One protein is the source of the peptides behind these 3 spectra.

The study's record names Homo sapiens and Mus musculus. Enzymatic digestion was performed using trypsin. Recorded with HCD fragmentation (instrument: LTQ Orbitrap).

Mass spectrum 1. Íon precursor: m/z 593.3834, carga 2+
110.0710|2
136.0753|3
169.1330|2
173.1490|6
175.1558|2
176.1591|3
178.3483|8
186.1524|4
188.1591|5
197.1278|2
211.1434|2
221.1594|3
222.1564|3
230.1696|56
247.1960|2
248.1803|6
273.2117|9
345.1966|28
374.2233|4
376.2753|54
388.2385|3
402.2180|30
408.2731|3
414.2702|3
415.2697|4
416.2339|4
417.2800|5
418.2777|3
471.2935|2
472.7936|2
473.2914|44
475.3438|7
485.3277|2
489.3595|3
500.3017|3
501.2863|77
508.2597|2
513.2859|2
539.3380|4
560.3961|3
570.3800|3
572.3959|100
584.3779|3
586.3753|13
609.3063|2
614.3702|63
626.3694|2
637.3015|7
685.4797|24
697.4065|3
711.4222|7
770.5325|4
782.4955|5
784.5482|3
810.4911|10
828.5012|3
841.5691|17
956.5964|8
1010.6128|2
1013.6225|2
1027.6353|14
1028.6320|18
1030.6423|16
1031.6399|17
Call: (+229.16)-DGVLPVK(+229.16) (confidence 99%)
Peak identities:
110.0710|2 "?"
136.0753|3 "?"
169.1330|2 "internal PV-CO"
173.1490|6 "?"
175.1558|2 "?"
176.1591|3 "?"
178.3483|8 "?"
186.1524|4 "?"
188.1591|5 "?"
197.1278|2 "internal PV"
211.1434|2 "internal LP"
221.1594|3 "?"
222.1564|3 "?"
230.1696|56 "whole tag"
247.1960|2 "?"
248.1803|6 "?"
273.2117|9 "?"
345.1966|28 "b1"
374.2233|4 "a2"
376.2753|54 "y1"
388.2385|3 "?"
402.2180|30 "b2"
408.2731|3 "?"
414.2702|3 "?"
415.2697|4 "?"
416.2339|4 "?"
417.2800|5 "?"
418.2777|3 "?"
471.2935|2 "?"
472.7936|2 "?"
473.2914|44 "a3"
475.3438|7 "y2"
485.3277|2 "?"
489.3595|3 "?"
500.3017|3 "?"
501.2863|77 "b3"
508.2597|2 "?"
513.2859|2 "?"
539.3380|4 "?"
560.3961|3 "?"
570.3800|3 "?"
572.3959|100 "y3"
584.3779|3 "precursor-H2O++"
586.3753|13 "a4"
609.3063|2 "?"
614.3702|63 "b4"
626.3694|2 "?"
637.3015|7 "?"
685.4797|24 "y4"
697.4065|3 "?"
711.4222|7 "b5"
770.5325|4 "?"
782.4955|5 "a6"
784.5482|3 "y5"
810.4911|10 "b6"
828.5012|3 "?"
841.5691|17 "y6"
956.5964|8 "?"
1010.6128|2 "?"
1013.6225|2 "?"
1027.6353|14 "?"
1028.6320|18 "?"
1030.6423|16 "?"
1031.6399|17 "?"

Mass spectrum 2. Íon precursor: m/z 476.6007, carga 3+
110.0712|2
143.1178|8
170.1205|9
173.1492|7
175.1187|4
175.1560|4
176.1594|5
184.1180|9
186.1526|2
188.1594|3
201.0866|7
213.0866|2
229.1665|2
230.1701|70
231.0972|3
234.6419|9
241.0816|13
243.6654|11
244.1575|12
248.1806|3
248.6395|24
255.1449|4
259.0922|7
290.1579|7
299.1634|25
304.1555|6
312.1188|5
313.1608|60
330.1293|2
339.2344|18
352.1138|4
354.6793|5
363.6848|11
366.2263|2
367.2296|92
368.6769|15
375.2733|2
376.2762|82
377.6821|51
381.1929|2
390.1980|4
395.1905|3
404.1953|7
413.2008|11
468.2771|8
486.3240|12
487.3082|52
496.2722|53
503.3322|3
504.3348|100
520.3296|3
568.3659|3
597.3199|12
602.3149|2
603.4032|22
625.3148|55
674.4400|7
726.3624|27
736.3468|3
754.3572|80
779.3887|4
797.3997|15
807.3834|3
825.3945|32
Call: (+229.16)-HEEEAVQK(+229.16) (confidence 99%)
Peak identities:
110.0712|2 "imm(H)"
143.1178|8 "?"
170.1205|9 "?"
173.1492|7 "?"
175.1187|4 "?"
175.1560|4 "?"
176.1594|5 "?"
184.1180|9 "b1++"
186.1526|2 "?"
188.1594|3 "?"
201.0866|7 "internal EA"
213.0866|2 "?"
229.1665|2 "?"
230.1701|70 "whole tag"
231.0972|3 "internal EE-CO"
234.6419|9 "?"
241.0816|13 "internal EE-H2O"
243.6654|11 "?"
244.1575|12 "y2-NH3++"
248.1806|3 "?"
248.6395|24 "b2++"
255.1449|4 "?"
259.0922|7 "internal EE"
290.1579|7 "?"
299.1634|25 "?"
304.1555|6 "b3-H2O++"
312.1188|5 "internal EEA-H2O"
313.1608|60 "b3++"
330.1293|2 "internal EEA"
339.2344|18 "a1"
352.1138|4 "?"
354.6793|5 "?"
363.6848|11 "?"
366.2263|2 "?"
367.2296|92 "b1"
368.6769|15 "b4-H2O++"
375.2733|2 "?"
376.2762|82 "y1"
377.6821|51 "b4++"
381.1929|2 "?"
390.1980|4 "?"
395.1905|3 "?"
404.1953|7 "b5-H2O++"
413.2008|11 "b5++"
468.2771|8 "a2"
486.3240|12 "y2-H2O"
487.3082|52 "y2-NH3"
496.2722|53 "b2"
503.3322|3 "?"
504.3348|100 "y2"
520.3296|3 "?"
568.3659|3 "?"
597.3199|12 "a3"
602.3149|2 "?"
603.4032|22 "y3"
625.3148|55 "b3"
674.4400|7 "y4"
726.3624|27 "a4"
736.3468|3 "b4-H2O"
754.3572|80 "b4"
779.3887|4 "?"
797.3997|15 "a5"
807.3834|3 "b5-H2O"
825.3945|32 "b5"

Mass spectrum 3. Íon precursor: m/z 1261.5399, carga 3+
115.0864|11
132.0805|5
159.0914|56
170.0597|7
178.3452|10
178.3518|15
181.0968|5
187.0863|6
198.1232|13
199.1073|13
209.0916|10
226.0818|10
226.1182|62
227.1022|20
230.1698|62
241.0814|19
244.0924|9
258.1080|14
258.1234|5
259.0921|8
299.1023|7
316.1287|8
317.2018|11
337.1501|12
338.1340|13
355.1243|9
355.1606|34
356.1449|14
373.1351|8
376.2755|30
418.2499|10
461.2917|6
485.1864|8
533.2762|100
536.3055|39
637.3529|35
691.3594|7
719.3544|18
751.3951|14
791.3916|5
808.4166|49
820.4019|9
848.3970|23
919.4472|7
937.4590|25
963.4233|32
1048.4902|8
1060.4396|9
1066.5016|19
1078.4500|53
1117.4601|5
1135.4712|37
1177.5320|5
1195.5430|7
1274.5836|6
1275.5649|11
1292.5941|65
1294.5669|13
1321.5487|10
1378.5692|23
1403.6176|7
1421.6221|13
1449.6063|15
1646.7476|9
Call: (+229.16)-STDWEDDGWGAWEENEPQEPEEEGNTC(+57.02)K(+229.16) (confidence 99%)
Peak identities:
115.0864|11 "?"
132.0805|5 "?"
159.0914|56 "imm(W)"
170.0597|7 "?"
178.3452|10 "?"
178.3518|15 "?"
181.0968|5 "?"
187.0863|6 "?"
198.1232|13 "internal PQ-CO"
199.1073|13 "internal EP-CO"
209.0916|10 "internal EP-H2O"
226.0818|10 "internal EN-H2O"
226.1182|62 "internal PQ"
227.1022|20 "internal EP"
230.1698|62 "whole tag"
241.0814|19 "internal EE-H2O"
244.0924|9 "internal EN"
258.1080|14 "internal QE"
258.1234|5 "internal AW"
259.0921|8 "internal EE"
299.1023|7 "?"
316.1287|8 "internal WE"
317.2018|11 "b1"
337.1501|12 "internal EPQ-H2O"
338.1340|13 "internal EPE-H2O"
355.1243|9 "internal EEN-H2O"
355.1606|34 "internal EPQ"
356.1449|14 "internal EPE"
373.1351|8 "internal EEN"
376.2755|30 "y1"
418.2499|10 "b2"
461.2917|6 "?"
485.1864|8 "internal EPEE"
533.2762|100 "b3"
536.3055|39 "y2"
637.3529|35 "y3"
691.3594|7 "a4"
719.3544|18 "b4"
751.3951|14 "y4"
791.3916|5 "y5-NH3"
808.4166|49 "y5"
820.4019|9 "a5"
848.3970|23 "b5"
919.4472|7 "y6-H2O"
937.4590|25 "y6"
963.4233|32 "b6"
1048.4902|8 "y7-H2O"
1060.4396|9 "b7-H2O"
1066.5016|19 "y7"
1078.4500|53 "b7"
1117.4601|5 "b8-H2O"
1135.4712|37 "b8"
1177.5320|5 "y8-H2O"
1195.5430|7 "y8"
1274.5836|6 "y9-H2O"
1275.5649|11 "y9-NH3"
1292.5941|65 "y9"
1294.5669|13 "?"
1321.5487|10 "b9"
1378.5692|23 "b10"
1403.6176|7 "y10-H2O"
1421.6221|13 "a11"
1449.6063|15 "b11"
1646.7476|9 "y12"

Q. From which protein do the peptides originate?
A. Rab3 GTPase-activating protein non-catalytic subunit (RAB3GAP2, Q9H2M9, Homo sapiens).

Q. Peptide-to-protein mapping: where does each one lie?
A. STDWEDDGWGAWEENEPQEPEEEGNTCK (41-68), HEEEAVQK (356-363), DGVLPVK (705-711).

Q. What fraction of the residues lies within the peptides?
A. They account for 43 of the protein's 1393 residues (3%).